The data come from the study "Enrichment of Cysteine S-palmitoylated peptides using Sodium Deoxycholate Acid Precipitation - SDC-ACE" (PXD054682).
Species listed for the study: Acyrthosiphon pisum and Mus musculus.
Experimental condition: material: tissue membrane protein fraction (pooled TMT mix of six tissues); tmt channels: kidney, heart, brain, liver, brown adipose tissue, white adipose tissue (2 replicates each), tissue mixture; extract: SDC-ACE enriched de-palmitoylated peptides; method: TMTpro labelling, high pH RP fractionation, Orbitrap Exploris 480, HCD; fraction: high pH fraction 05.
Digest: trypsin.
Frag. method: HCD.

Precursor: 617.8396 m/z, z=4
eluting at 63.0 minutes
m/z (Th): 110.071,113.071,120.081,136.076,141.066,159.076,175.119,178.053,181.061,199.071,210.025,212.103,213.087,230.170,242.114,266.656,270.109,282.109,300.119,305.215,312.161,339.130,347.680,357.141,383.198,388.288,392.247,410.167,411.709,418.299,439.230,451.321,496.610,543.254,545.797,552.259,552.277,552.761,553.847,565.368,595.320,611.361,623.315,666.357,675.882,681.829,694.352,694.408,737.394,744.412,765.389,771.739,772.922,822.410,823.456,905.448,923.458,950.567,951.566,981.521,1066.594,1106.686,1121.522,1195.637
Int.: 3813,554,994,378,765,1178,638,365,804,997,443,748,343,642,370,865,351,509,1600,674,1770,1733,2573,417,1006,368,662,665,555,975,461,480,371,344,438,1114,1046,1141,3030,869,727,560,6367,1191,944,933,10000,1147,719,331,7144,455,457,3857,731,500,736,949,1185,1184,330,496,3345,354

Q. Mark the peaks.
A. 175.119 = y1+; 1106.686 = y7+; 553.847 = y7++; 611.361 = y8++; 675.882 = y9++; 744.412 = y10++; 496.610 = y10+++; 772.922 = y11++; 418.299 = b1+; 565.368 = b2+; 694.408 = b3+; 823.456 = b4+; 981.521 = b6+; 681.829 = b9++; 110.071 = imm. H; 120.081 = imm. F; 305.215 = tag ion

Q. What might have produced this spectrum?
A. [+304.2071]-LFEETGHEDPITK[+304.2071]TSR
Confidence: 0.99

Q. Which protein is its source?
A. Prolyl endopeptidase-like (Prepl, Q8C167, Mus musculus), residues 425 to 440.

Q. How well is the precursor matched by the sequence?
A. Since the calculated m/z is 617.8374, the error works out to +3.6 ppm.